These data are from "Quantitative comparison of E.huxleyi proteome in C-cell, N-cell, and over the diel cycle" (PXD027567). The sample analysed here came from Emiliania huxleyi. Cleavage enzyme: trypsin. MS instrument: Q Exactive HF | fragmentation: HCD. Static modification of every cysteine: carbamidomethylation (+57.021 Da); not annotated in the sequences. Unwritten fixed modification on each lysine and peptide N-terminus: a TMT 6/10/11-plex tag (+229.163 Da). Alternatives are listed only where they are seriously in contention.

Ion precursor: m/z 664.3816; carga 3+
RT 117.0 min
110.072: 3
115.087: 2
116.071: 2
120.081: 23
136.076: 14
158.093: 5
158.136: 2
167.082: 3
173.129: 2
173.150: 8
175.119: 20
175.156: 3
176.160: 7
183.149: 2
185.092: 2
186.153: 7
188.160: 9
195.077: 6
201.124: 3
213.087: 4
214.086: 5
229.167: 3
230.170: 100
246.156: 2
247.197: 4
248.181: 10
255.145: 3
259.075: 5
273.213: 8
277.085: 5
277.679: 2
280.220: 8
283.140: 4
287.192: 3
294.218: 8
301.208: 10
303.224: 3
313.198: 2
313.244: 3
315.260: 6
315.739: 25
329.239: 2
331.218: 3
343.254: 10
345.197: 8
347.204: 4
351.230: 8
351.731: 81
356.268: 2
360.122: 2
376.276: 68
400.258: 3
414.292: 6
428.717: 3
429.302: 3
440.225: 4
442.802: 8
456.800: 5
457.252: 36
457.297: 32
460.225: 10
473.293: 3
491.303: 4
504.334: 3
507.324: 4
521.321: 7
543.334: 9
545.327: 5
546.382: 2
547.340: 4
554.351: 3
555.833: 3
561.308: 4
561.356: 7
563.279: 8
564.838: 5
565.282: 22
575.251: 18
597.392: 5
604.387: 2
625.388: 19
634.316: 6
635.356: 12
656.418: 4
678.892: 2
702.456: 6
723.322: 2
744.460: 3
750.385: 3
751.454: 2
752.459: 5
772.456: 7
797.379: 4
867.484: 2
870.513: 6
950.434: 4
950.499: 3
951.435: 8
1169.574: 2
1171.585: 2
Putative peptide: KDPLESIDSGDK (prob. 0.99)
Modifications: only the fixed ones | Chemical formula: C78[13C]12H150N17[15N]3O29 | Precursor mass error: +1.9 ppm | Share of listed intensity explained: 36% | Backbone bonds with an ion: 10 of 11 | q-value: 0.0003 | From protein: Mg-protoporphyrin IX chelatase (chlI, Q4G388) | Taxon: Emiliania huxleyi | Observed mass: 1990.123 Da
Marked peaks:
m/z 230.170: intact tag
m/z 246.156: y2++
m/z 294.218: b1++
m/z 351.731: b2++
m/z 376.276: y1
m/z 400.258: b3++
m/z 456.800: b4++
m/z 473.293: y2-H2O
m/z 491.303: y2
m/z 521.321: b5++
m/z 555.833: b6-H2O++
m/z 564.838: b6++
m/z 635.356: y4
m/z 678.892: b8++
m/z 702.456: b2
m/z 750.385: y5
m/z 950.499: y7